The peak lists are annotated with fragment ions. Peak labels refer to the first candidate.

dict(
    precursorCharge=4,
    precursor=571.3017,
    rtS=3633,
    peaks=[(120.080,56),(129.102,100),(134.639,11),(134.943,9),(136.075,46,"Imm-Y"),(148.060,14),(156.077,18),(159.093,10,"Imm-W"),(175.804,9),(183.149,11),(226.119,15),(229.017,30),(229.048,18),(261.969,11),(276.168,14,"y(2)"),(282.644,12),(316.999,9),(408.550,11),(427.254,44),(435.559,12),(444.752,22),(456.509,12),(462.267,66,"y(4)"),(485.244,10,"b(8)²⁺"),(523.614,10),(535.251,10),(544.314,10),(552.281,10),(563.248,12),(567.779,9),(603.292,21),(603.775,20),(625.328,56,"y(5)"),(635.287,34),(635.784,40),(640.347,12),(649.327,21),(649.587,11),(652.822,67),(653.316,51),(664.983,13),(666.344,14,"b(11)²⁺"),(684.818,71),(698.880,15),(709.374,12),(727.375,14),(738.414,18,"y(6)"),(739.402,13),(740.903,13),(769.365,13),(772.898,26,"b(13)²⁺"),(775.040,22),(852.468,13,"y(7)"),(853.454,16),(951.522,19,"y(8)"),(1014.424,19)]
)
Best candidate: KWSVHIAM[Oxidation]HPQVNIYSVTR, 90%
Modified residues: oxidation on M8
Molecular formula: C103H160N30O27S
Calculated mass: 2281.1790 Da
Error: -0.6 ppm
Intensity explained: 23%
Cleavages seen: 7 of 18
Protein match: Fascin (FSCN1, Q16658)
Position in protein: 131-149
Protein's organism: Homo sapiens
Measured neutral mass: 2281.178 Da

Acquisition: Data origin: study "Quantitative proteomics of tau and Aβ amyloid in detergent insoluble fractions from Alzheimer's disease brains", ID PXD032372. This one is from Homo sapiens. Experimental condition: material: frontal cortex; clinical group: Alzheimer's disease. The sample was digested using Lys-N. Run on Orbitrap Eclipse, fragmented with HCD.